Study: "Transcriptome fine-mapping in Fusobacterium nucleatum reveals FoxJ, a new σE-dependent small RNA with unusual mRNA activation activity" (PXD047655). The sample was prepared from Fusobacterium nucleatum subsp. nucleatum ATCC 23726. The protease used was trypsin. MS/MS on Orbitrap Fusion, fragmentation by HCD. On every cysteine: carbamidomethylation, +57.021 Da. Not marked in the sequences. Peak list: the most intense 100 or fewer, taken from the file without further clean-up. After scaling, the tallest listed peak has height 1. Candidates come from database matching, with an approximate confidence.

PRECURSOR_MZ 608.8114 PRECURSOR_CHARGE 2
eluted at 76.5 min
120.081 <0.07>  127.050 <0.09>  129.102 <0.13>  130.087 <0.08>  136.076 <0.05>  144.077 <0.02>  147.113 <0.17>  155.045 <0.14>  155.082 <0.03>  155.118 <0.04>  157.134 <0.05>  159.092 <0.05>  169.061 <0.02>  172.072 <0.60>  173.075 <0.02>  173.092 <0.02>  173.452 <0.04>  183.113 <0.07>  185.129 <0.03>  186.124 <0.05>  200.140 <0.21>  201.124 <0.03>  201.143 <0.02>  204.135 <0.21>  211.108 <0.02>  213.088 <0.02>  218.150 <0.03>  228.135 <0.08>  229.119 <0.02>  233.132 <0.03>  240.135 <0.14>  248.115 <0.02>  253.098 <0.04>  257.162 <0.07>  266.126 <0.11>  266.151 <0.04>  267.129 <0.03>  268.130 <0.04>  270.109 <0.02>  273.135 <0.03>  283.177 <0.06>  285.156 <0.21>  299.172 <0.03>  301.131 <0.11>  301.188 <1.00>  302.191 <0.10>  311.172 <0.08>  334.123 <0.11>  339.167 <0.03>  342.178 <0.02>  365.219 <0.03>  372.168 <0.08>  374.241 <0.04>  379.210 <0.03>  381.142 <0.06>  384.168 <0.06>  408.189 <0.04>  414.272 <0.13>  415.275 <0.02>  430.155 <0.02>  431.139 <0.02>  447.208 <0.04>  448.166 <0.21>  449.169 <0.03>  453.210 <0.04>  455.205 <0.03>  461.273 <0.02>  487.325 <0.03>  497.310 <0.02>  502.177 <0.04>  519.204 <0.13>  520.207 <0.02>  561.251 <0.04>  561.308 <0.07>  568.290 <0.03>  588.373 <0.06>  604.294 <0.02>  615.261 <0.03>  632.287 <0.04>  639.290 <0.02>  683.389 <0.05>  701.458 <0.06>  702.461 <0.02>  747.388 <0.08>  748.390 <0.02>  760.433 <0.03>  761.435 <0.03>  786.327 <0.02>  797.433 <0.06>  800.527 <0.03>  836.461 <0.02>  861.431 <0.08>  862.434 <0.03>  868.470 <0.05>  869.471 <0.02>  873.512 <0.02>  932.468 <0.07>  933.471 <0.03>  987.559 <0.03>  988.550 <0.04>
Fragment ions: [(301.188, "y3"), (172.072, "b2"), (200.140, "int. NL-CO"), (204.135, "y2"), (448.166, "int. NWM[Oxidation]"), (285.156, "b3"), (147.113, "y1"), (155.045, "b2-NH3"), (129.102, "y1-H2O"), (519.204, "int. ANWM[Oxidation]"), (414.272, "y4"), (334.123, "int. WM[Oxidation]"), (301.131, "int. NW"), (302.191, "y3+i"), (861.431, "y7"), (228.135, "int. NL"), (747.388, "y6"), (130.087, "y1-NH3"), (372.168, "int. ANW"), (257.162, "a3"), (932.468, "y8"), (561.308, "y5"), (283.177, "y3-H2O"), (797.433, "y7-CH4SO"), (159.092, "imm(W)"), (186.124, "y2-H2O"), (868.470, "y8-CH4SO"), (157.134, "int. LA-CO"), (683.389, "y6-CH4SO"), (447.208, "int. WM[Oxidation]I"), (268.130, "b3-NH3"), (453.210, "b5-NH3"), (561.251, "int. NWM[Oxidation]I"), (449.169, "int. NWM[Oxidation]+i"), (185.129, "int. LA"), (339.167, "b4-NH3"), (155.082, "int. PG"), (862.434, "y7+i"), (933.471, "y8+i"), (273.135, "int. NW-CO"), (299.172, "int. NLA"), (173.075, "b2+i"), (144.077, "a2"), (497.310, "y5-CH4SO"), (786.327, "b7-NH3"), (639.290, "b6-NH3"), (520.207, "int. ANWM[Oxidation]+i"), (201.143, "int. NL-CO+i"), (869.471, "y8-CH4SO+i"), (748.390, "y6+i"), (415.275, "y4+i")]
Peptide: GNLANWM[Oxidation]IPGK (firm)
Modifications: oxidation on M7; Elemental formula: C54H85N15O15S; Monoisotopic mass: 1215.6070 Da; Share of listed intensity explained: 72%; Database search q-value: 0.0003; Protein's organism: Fusobacterium nucleatum; Order taken from the database: G1-N2
Probable co-eluting peptide: EGTEVITIGGIK (2+), giving y4 374.241, y5 487.325, y6 588.373, y7 701.458, y8 800.527